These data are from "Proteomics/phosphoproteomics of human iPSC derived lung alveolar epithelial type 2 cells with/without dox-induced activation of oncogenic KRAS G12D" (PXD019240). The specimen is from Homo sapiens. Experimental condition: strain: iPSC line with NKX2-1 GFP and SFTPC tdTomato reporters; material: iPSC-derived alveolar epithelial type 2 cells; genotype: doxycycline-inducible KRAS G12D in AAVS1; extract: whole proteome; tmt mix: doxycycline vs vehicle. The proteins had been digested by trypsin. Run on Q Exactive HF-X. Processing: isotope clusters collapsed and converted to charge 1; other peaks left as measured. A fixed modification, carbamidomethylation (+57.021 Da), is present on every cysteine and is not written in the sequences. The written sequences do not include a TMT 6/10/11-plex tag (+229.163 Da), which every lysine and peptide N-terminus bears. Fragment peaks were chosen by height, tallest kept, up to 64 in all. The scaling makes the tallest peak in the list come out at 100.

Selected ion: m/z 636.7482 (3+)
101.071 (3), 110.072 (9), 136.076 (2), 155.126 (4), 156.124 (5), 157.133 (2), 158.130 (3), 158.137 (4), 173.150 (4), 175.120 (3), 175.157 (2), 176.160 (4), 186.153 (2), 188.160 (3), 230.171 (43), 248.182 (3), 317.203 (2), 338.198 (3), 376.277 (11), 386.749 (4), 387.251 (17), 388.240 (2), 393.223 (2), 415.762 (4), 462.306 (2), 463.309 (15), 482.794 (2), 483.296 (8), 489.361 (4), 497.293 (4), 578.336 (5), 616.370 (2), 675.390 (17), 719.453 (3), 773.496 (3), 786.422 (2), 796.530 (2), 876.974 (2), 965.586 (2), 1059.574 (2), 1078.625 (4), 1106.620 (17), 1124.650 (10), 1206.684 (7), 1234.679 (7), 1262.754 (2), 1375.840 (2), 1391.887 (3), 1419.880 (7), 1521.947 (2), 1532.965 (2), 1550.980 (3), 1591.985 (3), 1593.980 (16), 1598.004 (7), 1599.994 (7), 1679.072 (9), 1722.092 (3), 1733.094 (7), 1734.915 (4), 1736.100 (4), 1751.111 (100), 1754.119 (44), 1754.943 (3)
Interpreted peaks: y1+ = 376.277 | y2+ = 489.361 | y4+ = 719.453 | y8++ = 796.530 | b1+ = 317.203 | b2+ = 388.240 | b7+ = 1419.880 | b8+ = 1532.965 | a7+ = 1391.887 | cleaved tag = 230.171
Call: SASKKTEIK
Match probability: 90%
Runners-up: none close
Chemical formula: C74[13C]16H158N16[15N]4O23; Mass error: +0.0 ppm; Share of listed intensity explained: 16%; Bonds covered: 5 of 8; Neutral mass: 1907.223 Da